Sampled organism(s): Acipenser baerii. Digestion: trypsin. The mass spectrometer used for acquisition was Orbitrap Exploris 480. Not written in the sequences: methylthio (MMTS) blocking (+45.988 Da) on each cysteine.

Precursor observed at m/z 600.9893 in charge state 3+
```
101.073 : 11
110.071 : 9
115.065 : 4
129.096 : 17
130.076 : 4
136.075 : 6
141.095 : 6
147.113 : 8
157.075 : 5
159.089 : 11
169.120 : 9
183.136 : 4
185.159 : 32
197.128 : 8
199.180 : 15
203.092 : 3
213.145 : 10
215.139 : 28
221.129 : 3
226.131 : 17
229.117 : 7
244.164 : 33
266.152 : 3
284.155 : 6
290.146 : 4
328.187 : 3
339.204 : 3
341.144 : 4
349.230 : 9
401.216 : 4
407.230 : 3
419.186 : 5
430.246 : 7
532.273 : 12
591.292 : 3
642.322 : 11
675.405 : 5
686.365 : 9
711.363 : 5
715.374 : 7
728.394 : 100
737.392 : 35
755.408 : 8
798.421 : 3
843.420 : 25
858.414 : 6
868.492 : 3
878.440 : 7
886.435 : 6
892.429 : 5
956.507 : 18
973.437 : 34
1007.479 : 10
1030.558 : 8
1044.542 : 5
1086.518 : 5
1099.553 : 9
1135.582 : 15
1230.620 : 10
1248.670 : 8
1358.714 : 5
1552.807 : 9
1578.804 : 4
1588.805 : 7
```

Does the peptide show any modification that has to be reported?
Yes; deamidation on N10.

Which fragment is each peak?
y12-H2O++ at 728.394, y12++ at 737.392, y2 at 244.164, y9 at 1135.582, imm. W at 159.089, y8 at 1007.479, b12++ at 686.365, y1 at 147.113, y10 at 1248.670, y13 at 1588.805, y3 at 430.246, y6 at 715.374, y7 at 878.440, imm. Y at 136.075, y11-H2O at 1358.714, int(DPQ) at 341.144, int(PQI) at 339.204, b4-H2O at 407.230, b3 at 328.187

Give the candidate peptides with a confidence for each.
- IVDPQIKEYN(deam)GIWPK	95%

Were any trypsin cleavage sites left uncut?
1 found, after K7.